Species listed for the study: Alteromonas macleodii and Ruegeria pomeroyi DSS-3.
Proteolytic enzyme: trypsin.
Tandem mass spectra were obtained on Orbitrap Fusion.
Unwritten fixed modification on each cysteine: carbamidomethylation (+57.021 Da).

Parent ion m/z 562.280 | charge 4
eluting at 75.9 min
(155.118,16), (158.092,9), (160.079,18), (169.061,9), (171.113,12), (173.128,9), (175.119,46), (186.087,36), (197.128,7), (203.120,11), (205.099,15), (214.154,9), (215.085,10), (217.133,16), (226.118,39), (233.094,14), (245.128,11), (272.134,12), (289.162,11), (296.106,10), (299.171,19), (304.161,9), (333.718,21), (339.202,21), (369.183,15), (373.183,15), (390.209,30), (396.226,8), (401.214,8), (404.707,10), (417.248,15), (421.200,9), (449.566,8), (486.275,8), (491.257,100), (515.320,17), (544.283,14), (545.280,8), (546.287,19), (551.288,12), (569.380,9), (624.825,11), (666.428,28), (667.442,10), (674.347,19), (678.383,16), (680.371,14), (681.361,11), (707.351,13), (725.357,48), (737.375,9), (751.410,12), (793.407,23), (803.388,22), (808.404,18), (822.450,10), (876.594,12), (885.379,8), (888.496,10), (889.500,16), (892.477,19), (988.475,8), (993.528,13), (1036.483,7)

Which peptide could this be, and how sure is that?
FPQIVGPHKEDICYATTNR - 99%

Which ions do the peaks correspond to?
158.092 → y1-NH3
175.119 → y1
217.133 → a2
245.128 → b2
272.134 → y2-NH3
289.162 → y2
339.202 → int PQI
373.183 → b3
390.209 → y3
486.275 → b4
491.257 → y4
544.283 → y5-H2O
624.825 → b11²⁺
681.361 → b12²⁺
707.351 → y6-H2O
725.357 → y6
885.379 → y7
1036.483 → b18²⁺